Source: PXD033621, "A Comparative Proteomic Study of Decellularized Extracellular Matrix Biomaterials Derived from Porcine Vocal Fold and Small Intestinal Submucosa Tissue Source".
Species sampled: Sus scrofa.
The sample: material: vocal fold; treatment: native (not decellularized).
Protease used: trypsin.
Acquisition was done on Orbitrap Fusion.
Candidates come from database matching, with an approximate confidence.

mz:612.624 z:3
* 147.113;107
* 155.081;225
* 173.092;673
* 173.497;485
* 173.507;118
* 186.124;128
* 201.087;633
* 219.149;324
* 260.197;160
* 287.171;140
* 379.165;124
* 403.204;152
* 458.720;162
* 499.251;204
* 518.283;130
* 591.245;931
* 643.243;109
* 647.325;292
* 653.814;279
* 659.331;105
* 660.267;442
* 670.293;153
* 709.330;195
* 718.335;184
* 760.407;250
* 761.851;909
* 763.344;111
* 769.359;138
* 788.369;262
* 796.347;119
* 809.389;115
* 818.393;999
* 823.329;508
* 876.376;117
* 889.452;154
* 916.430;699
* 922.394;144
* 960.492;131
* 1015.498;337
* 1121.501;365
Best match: AELSEGKC(+58.01)AELEEELK (0.99)
Modified residues: carboxymethylation on C8
Neutral mass: 1834.850 Da
Residues whose order the peaks leave open: A1-E2, G6-K7
Peak identities: y(1) at 147.113, a(2) at 173.092, internal GK at 186.124, b(2) at 201.087, y(2) at 260.197, y(4) at 518.283, y(5) at 647.325, y(11)++ at 653.814, y(12)-H2O++ at 709.330, y(12)++ at 718.335, y(6) at 760.407, y(13)++ at 761.851, y(14)-H2O++ at 809.389, y(14)++ at 818.393, b(8) at 876.376, y(7) at 889.452, y(8) at 960.492, y(9) at 1121.501